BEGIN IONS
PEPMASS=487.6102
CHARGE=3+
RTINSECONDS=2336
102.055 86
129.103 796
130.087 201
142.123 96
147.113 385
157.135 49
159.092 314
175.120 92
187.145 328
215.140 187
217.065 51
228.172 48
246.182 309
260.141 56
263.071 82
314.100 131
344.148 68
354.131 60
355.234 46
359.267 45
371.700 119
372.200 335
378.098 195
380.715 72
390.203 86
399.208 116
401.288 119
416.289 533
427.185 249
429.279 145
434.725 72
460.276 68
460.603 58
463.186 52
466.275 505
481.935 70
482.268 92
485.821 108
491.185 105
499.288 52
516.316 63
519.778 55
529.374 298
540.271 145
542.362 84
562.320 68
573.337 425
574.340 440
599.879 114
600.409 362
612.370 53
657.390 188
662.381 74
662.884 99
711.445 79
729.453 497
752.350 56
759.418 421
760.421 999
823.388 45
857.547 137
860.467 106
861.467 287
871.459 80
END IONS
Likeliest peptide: M[+15.9949]DDLLKEALGIVK - 99%
Elemental formula: C64H113N15O21S; Calculated mass: 1459.7956 Da; Matched intensity: 52%; Cleavages seen: 12 of 12; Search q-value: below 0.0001; Protein's organism: Nitratidesulfovibrio vulgaris; Observed mass: 1459.809 Da
Fragment ions:
Imm-E 102.055
y1-H2O 129.103
y1-NH3 130.087
y1 147.113
y2-H2O 228.172
y2 246.182
b2 263.071
b3-CH4SO 314.100
int(DDL) 344.148
int(ALGI) 355.234
y3 359.267
b3 378.098
y4 416.289
b4-CH4SO 427.185
y8^2+ 429.279
a4 463.186
precursor-CH4SO^3+ 466.275
precursor-NH3^3+ 481.935
precursor-NH3^3+ isotope 482.268
y9^2+ 485.821
b4 491.185
y5 529.374
b5-CH4SO 540.271
y10^2+ 542.362
y11^2+ 599.879
y6 600.409
y12^2+ 657.390
y7-H2O 711.445
y7 729.453
y8 857.547

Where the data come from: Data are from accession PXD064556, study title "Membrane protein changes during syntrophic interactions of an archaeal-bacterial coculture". Species in the dataset: Nitratidesulfovibrio vulgaris str. Hildenborough and Methanococcus maripaludis S2. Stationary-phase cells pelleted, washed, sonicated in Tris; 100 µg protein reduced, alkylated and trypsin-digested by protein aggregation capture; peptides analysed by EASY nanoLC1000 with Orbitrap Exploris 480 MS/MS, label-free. Sample details: material: whole cells; medium: CCMA medium, anaerobic, 37 °C; time: stationary phase. Proteins were subjected to digestion with trypsin. The fragmentation method was HCD, and the measurements were made on Orbitrap Exploris 480.